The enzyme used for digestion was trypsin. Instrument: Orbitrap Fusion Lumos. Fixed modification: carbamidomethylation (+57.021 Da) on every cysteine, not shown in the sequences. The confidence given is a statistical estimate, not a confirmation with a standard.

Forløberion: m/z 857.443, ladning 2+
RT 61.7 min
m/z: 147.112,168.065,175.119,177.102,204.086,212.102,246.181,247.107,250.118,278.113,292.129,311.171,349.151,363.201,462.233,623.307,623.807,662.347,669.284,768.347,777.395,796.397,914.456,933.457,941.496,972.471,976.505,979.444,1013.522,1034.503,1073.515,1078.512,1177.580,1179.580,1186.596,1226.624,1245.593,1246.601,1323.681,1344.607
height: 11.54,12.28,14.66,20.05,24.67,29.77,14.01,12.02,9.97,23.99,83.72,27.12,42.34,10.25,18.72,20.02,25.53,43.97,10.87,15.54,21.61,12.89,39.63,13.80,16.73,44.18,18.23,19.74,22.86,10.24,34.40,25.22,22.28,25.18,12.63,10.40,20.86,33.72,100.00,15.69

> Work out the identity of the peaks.
m/z 1323.681: y12
m/z 292.129: b3
m/z 662.347: y12++
m/z 914.456: y8
m/z 311.171: int VPN
m/z 1013.522: y9
m/z 777.395: y7
m/z 246.181: y2
m/z 147.112: y1
m/z 1226.624: y11

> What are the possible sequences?
SGFVPNVVHSSEEVVK
Match confidence: 99%

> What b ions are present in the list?
b3.

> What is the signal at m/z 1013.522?
m/z 1013.522: y9, the last 9 residues (VHSSEEVVK), charge 1+.

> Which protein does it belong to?
Ras-related protein Rab-39B (RAB39B, Q96DA2), residues 191 to 206.